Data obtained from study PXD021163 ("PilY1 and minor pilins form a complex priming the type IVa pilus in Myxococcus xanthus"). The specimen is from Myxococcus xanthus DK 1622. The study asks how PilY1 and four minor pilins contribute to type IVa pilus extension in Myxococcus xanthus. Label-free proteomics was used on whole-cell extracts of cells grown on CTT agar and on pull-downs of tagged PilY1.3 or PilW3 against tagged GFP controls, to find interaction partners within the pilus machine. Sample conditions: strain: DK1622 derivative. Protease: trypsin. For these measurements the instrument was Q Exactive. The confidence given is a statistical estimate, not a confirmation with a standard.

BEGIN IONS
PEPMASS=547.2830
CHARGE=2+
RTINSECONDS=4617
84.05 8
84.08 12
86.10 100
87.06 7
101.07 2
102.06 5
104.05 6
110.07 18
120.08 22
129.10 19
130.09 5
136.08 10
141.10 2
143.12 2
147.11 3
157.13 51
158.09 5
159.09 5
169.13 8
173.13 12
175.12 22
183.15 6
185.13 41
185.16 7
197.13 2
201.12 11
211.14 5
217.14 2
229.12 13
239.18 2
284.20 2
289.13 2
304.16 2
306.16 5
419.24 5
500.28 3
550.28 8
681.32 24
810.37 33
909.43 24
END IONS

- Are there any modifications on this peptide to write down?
  No reportable modification.

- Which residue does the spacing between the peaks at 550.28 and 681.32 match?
  The difference is 131.04, which corresponds to methionine (M), residue mass 131.04.

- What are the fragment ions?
  175.12 [y1 +R], 306.16 [y2 +M], 419.24 [y3 +L], 550.28 [y4 +M], 681.32 [y5 +M], 810.37 [y6 +E], 909.43 [y7 +V], 185.13 [b2 +AL], 284.20 [b3 +V], 158.09 [y1-NH3], 289.13 [y2-NH3], 157.13 [a2], 201.12 [VE-CO internal], 229.12 [VE internal], 84.05 [Imm-E-H2O], 86.10 [Imm-L/I], 102.06 [Imm-E], 104.05 [Imm-M]

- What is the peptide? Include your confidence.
  1. ALVEMMLMR: high

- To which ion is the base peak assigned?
  m/z 86.10 is due to Imm-L/I, that is, the immonium ion of leucine or isoleucine.

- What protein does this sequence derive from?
  DnaK family protein (MXAN_6605, Q1CY00), residues 133 to 141.

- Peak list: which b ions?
  b2 and b3.

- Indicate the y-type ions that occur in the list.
  y1, y2, y3, y4, y5, y6 and y7.